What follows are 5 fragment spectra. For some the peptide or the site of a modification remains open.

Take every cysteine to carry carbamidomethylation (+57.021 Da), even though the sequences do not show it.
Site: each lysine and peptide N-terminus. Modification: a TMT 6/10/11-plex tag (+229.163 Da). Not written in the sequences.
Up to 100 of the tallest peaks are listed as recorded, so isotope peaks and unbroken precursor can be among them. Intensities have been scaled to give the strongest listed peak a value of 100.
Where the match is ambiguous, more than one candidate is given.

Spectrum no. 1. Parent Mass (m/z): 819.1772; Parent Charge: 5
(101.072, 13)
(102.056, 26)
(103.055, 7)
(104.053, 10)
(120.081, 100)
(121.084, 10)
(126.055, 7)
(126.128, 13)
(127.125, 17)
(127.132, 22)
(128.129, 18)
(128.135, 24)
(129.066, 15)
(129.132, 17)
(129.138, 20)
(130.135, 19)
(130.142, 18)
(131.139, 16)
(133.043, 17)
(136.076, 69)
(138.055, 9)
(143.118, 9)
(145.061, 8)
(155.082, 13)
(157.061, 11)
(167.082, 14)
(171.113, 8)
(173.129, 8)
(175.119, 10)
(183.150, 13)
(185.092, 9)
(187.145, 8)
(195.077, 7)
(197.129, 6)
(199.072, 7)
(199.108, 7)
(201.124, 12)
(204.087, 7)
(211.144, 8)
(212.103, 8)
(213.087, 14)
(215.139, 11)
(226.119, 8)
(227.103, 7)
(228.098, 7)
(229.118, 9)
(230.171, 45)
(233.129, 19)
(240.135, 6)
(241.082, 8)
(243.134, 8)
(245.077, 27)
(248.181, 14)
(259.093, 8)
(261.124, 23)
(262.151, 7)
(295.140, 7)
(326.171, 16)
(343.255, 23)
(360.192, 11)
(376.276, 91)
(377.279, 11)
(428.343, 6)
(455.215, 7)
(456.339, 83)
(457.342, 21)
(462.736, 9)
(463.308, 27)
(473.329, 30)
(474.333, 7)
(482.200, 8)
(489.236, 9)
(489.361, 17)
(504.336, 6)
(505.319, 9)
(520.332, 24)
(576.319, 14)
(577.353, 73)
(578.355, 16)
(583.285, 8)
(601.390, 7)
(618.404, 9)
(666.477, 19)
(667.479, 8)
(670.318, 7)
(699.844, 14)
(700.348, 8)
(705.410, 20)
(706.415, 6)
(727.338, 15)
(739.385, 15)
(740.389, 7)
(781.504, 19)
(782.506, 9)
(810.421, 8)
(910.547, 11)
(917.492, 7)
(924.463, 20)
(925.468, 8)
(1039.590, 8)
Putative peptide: no reliable match
Measured neutral mass: 4090.850 Da

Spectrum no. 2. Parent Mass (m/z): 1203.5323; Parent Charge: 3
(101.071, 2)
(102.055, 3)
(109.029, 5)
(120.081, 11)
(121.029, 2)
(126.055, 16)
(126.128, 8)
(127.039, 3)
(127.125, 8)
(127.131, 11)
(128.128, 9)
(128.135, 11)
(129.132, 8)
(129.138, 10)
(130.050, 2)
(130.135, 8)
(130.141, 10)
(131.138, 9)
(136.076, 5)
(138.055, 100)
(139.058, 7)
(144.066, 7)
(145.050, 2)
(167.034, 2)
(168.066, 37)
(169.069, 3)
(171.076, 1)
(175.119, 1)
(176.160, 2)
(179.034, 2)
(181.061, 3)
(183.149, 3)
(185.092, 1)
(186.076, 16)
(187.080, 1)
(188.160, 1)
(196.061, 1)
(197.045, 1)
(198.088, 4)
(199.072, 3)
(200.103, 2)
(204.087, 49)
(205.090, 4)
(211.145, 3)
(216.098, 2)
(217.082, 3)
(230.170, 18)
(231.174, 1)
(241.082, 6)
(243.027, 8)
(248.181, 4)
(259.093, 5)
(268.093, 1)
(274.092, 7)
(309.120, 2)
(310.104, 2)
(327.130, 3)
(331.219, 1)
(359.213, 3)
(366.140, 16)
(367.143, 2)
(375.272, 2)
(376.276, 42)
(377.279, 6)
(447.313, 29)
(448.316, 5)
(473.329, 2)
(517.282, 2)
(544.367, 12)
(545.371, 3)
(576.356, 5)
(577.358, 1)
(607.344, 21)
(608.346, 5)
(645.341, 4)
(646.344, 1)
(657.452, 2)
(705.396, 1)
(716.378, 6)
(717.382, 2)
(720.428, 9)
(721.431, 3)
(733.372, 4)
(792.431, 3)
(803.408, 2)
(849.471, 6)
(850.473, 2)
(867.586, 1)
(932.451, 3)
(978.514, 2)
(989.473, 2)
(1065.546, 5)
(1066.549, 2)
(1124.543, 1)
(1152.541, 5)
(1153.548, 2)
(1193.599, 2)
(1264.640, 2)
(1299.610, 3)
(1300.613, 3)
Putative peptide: unknown
Measured neutral mass: 3607.575 Da

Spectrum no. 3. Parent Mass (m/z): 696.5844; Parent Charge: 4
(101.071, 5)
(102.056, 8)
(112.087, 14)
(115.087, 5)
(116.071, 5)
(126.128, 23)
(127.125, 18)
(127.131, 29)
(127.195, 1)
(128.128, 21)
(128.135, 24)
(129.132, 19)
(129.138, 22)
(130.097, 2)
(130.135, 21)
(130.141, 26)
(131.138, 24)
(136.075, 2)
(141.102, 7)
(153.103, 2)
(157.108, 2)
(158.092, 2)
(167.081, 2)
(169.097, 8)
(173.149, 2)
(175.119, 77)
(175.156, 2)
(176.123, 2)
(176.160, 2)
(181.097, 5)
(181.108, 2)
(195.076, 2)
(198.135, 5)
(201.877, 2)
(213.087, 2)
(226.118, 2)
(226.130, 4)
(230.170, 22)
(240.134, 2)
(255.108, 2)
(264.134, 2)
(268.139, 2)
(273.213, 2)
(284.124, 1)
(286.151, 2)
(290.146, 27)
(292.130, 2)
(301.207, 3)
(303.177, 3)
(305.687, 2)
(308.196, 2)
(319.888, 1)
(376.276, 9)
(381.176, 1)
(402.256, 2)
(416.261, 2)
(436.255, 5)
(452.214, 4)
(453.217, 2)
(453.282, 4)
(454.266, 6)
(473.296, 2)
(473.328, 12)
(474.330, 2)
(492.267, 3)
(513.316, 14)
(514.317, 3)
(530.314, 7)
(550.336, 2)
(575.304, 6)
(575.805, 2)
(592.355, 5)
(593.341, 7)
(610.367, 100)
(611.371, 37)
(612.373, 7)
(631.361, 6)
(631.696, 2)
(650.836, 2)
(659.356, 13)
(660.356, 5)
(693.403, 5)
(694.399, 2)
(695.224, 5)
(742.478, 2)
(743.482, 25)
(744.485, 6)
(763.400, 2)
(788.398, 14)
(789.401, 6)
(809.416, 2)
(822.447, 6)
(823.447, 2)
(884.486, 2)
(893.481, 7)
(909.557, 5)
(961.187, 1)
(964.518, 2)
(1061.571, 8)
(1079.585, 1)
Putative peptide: unassigned
Measured neutral mass: 2782.308 Da

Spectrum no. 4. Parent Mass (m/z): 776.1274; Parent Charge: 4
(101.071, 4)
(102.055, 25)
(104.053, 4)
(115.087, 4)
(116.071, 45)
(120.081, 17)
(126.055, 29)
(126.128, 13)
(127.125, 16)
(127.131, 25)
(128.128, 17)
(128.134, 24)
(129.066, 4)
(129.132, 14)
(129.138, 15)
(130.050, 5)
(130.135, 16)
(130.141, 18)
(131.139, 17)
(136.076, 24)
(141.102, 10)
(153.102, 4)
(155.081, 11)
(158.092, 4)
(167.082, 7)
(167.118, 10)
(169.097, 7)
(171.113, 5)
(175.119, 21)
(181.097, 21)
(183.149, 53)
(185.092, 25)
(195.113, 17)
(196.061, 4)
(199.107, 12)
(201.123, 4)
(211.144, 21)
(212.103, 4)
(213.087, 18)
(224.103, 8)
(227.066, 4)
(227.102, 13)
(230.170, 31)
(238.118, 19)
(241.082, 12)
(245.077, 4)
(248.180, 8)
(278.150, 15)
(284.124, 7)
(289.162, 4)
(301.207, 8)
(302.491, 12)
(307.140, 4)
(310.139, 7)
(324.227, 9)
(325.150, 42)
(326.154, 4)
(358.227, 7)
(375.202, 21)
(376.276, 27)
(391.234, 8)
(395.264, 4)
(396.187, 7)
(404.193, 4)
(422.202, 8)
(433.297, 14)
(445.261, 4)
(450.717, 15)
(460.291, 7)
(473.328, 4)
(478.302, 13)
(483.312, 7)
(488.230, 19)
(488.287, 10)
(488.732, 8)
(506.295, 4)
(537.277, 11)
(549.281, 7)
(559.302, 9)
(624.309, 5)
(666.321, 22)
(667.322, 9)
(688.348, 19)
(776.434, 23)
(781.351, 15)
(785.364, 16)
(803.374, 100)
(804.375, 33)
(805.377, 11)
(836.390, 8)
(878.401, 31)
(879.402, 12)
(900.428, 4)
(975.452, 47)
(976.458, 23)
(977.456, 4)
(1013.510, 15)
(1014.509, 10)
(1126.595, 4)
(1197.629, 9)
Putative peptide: unidentified
Measured neutral mass: 3100.480 Da

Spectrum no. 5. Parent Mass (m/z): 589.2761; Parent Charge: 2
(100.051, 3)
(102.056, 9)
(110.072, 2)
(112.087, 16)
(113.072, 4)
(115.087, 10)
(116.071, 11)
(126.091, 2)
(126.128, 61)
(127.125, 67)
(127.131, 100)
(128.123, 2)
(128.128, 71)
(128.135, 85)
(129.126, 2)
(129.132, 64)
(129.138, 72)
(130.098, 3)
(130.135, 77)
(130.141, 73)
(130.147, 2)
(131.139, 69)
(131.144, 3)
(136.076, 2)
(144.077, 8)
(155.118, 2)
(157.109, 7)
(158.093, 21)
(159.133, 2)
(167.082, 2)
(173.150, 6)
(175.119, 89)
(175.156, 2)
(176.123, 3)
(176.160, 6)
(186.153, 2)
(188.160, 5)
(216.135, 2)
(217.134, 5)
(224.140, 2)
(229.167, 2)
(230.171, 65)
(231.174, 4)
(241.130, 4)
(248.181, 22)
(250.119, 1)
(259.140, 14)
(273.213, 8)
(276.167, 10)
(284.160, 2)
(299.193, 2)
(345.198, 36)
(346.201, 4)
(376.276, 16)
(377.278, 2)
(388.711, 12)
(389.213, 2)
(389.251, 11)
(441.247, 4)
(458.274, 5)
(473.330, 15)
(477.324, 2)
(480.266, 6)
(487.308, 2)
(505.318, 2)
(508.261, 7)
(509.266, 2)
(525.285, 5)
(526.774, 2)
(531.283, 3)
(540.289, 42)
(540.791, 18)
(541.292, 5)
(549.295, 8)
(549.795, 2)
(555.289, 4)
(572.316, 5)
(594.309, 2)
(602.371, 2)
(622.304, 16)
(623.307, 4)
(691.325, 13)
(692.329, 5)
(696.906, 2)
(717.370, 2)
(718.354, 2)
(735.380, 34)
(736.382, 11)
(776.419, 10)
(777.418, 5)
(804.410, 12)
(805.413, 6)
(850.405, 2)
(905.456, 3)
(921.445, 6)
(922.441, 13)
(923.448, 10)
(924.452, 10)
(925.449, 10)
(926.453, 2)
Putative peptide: DYNS[Phospho]LTR
Estimated probability: 0.99
Calculated mass: 1176.5379 Da; Mass error: -0.2 ppm; Measured neutral mass: 1176.538 Da; Order not shown by the fragments: none
Peaks accounted for: 127.131 -> tag reporter; 175.119 -> y1; 128.135 -> tag reporter; 130.135 -> tag reporter; 130.141 -> tag reporter; 129.138 -> tag reporter; 128.128 -> tag reporter; 131.139 -> tag reporter; 127.125 -> tag reporter; 230.171 -> whole tag; 129.132 -> tag reporter; 126.128 -> tag reporter; 540.289 -> p-H3PO4^2; 345.198 -> b1; 735.380 -> y6-H3PO4; 158.093 -> y1-NH3; 540.791 -> p-H3PO4^2 isotope; 622.304 -> b3; 112.087 -> immonium R-NH3; 259.140 -> y2-NH3; 691.325 -> b4-H3PO4; 804.410 -> b5-H3PO4; 389.251 -> y3; 736.382 -> y6-H3PO4 isotope; 276.167 -> y2; 508.261 -> b2; 157.109 -> y1-H2O; 480.266 -> a2; 805.413 -> b5-H3PO4 isotope; 541.292 -> p-H3PO4^2 2nd isotope; 458.274 -> y4-H3PO4; 572.316 -> y5-H3PO4; 692.329 -> b4-H3PO4 isotope; 231.174 -> whole tag isotope; 346.201 -> b1 isotope; 623.307 -> b3 isotope; 131.144 -> tag reporter; 176.123 -> y1 isotope; 905.456 -> b6-H3PO4; 128.123 -> tag reporter; 136.076 -> immonium Y; 130.147 -> tag reporter; 129.126 -> tag reporter; 594.309 -> a3; 509.266 -> b2 isotope

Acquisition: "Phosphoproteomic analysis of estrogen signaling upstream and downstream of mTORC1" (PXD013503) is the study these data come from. The sample is from Homo sapiens. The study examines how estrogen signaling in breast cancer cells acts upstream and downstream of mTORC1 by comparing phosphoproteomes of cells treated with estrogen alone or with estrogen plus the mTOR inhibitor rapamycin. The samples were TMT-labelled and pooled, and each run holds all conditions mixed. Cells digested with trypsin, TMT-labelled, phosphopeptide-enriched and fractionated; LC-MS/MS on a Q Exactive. The measurements were made on Q Exactive.